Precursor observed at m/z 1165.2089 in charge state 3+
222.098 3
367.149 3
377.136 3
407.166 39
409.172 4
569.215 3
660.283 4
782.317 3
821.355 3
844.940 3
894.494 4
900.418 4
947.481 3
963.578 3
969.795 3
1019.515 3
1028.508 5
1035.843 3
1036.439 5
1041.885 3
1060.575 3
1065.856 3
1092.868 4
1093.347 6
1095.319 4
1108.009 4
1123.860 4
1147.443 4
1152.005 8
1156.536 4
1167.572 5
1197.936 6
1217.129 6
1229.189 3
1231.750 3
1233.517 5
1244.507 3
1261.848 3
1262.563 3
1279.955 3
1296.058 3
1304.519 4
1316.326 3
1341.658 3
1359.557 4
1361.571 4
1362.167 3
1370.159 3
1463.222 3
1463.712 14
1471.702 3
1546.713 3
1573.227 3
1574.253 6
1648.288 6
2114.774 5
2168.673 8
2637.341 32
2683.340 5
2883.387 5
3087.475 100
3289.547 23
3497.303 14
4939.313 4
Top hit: DREMQMNEAKIAEC(cam)LQT(-h2o)ISDLETEC(cam)LDLR
Reliability: 25%
Precursor neutral mass: 3492.605 Da
Peaks accounted for: 1463.712 is y12; 660.283 is b5; 1233.517 is b10; 1546.713 is b13

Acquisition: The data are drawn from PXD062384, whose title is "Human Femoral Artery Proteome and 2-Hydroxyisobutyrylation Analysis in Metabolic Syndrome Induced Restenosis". This sample is of Homo sapiens origin. Tissue ground in liquid nitrogen, lysed in Triton X-100 buffer with protease inhibitors, acetone precipitated, trypsin digested, reduced and alkylated, desalted on Strata X SPE; Khib peptide enrichment for the modification analysis; timsTOF Pro LC-MS/MS. Proteolytic enzyme: trypsin. Mass spectrometer: timsTOF Pro. Note that fragments of known charge are reported as if singly charged.